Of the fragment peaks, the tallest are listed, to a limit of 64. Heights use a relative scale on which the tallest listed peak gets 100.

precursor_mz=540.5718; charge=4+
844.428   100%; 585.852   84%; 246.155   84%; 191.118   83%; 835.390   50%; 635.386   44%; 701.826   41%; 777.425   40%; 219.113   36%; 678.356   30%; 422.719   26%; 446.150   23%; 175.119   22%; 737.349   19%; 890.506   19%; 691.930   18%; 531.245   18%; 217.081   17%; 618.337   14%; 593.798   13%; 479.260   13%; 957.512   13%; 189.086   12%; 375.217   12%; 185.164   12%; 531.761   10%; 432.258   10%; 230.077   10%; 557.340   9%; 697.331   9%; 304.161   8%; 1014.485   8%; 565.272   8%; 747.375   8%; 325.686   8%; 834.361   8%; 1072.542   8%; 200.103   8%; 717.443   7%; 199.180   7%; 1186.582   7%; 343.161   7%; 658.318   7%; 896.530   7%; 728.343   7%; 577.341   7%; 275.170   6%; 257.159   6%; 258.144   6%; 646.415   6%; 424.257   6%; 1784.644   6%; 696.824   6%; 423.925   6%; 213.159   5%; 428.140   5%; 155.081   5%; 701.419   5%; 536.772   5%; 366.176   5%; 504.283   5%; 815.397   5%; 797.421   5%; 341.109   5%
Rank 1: AQIHDLVLVGGSTRIPKVQK 0.90
Chemical formula: C96H167N29O27 | Theoretical neutral mass: 2158.2586 Da | Share of listed intensity explained: 29% | Cleavages seen: 8 of 19 | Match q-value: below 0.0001 | From protein: Heat shock 70 kDa protein 1A (HSPA1A, P0DMV8) | Organism: Homo sapiens | Stretches of unproven order: A1-Q2, I3-D5, G11-V18, Q19-K20
What each peak is: b(2) at 200.103, y(2)-18 at 257.159, y(2)-17 at 258.144, y(2) at 275.170, IHD internal at 366.176, y(12)(3+) at 423.925, y(12)(3+)+i at 424.257, IHDL internal at 479.260, y(10)(2+) at 557.340, b(5) at 565.272, y(11)-17(2+) at 577.341, y(11)(2+) at 585.852, y(12)(2+) at 635.386, b(6) at 678.356, y(13)(2+) at 691.930, b(7) at 777.425, b(8) at 890.506

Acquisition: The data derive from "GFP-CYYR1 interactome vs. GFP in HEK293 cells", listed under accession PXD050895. Taxon: Homo sapiens. Experimental condition: strain: HEK293; material: cell lysate; extract: GFP-Trap affinity pull-down. Proteins were subjected to digestion with trypsin. How were the spectra acquired? On Q Exactive HF-X, using HCD.